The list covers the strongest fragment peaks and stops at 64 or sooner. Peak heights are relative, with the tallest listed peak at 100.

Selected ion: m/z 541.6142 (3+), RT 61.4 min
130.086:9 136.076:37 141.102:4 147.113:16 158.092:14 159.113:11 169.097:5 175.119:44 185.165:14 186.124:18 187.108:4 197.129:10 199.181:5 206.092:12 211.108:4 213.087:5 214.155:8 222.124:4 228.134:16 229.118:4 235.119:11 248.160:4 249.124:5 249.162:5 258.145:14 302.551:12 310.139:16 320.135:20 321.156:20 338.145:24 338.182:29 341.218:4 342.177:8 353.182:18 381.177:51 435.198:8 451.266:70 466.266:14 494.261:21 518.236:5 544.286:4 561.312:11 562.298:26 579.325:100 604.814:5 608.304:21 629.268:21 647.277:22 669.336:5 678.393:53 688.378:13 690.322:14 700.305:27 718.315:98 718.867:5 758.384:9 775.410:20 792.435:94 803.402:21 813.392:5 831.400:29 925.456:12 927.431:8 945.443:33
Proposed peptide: EAHPPDAINVQIYR
Confidence in the match: confident, 99%
Calculated monoisotopic mass: 1621.8213 Da
Share of listed intensity explained: 79%
Protein: Senescence-associated protein DIN1 (KK1_027556, A0A151S762)
Protein positions: 115-128
Precursor neutral mass: 1621.821 Da
Order taken from the database: E1-H3, P5-D6
Annotation: 136.076 immonium Y, 158.092 y1-NH3, 175.119 y1, 213.087 int(PD), 228.134 int(IN), 235.119 int(HP), 310.139 int(PPD), 320.135 b3-H2O, 321.156 y2-NH3, 338.145 b3, 338.182 y2, 341.218 int(VQI), 342.177 int(NVQ), 381.177 int(PPDA), 435.198 b4, 451.266 y3, 494.261 int(PPDAI), 561.312 y4-H2O, 562.298 y4-NH3, 579.325 y4, 608.304 int(PPDAIN), 629.268 b6-H2O, 647.277 b6, 678.393 y5, 690.322 a7, 700.305 b7-H2O, 718.315 b7, 775.410 y6-NH3, 792.435 y6, 803.402 a8, 813.392 b8-H2O, 831.400 b8, 927.431 b9-H2O, 945.443 b9

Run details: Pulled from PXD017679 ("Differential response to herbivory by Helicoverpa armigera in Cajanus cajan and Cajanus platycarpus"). The sample was taken from Cajanus cajan. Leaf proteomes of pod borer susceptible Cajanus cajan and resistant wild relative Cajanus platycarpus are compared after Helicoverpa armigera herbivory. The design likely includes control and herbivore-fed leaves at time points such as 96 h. Recorded for this sample: material: leaf. Protein cleavage by trypsin. The mass spectrometer used for acquisition was Q Exactive HF.